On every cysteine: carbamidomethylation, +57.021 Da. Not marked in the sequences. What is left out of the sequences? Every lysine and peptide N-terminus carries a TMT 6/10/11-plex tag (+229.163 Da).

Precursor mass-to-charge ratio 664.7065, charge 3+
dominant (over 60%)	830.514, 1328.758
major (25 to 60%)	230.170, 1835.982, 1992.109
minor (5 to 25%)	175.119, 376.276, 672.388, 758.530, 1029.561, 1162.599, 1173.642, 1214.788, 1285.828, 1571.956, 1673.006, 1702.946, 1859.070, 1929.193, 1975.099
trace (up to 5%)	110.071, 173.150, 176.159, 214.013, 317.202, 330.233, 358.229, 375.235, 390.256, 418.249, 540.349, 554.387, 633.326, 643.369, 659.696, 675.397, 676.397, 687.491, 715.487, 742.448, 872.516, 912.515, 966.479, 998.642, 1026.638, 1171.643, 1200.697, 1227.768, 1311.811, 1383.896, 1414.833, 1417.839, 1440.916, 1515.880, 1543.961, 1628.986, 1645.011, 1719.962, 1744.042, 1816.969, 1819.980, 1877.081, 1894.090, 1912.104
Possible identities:
1) QKDPVKGMTADD - confident
Mods: only the fixed ones
Chemical formula: C77[13C]12H149N18[15N]3O27S
Precursor mass error: +0.5 ppm
Intensity explained: 49%
Bond coverage: 10 of 11
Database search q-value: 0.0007
From protein: Phosphatidylinositol transfer protein alpha isoform (PITPNA, Q00169)
Neutral mass: 1991.098 Da
Stretches of unproven order: P4-V5
Fragment ions: tag ion (230.17), a1 (330.23), b1 (358.23), int. PVK (554.39), a2 (687.49), b2 (715.49), int. PVKGM (742.45), b3 (830.51), y7 (966.48), a5 (998.64), b5 (1026.64), y9 (1162.60), b6 (1383.90), b7 (1440.92), a8 (1543.96), b8 (1571.96), a9 (1645.01), b9 (1673.01), b10 (1744.04), b11 (1859.07), p (1992.11)

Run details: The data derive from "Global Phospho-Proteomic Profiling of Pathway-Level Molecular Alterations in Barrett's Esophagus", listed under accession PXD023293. Taxonomy: Homo sapiens. Enzyme: trypsin. Instrument of acquisition: Q Exactive HF-X. Fragment m/z values are singly charged equivalents where a charge could be assigned, and as recorded otherwise.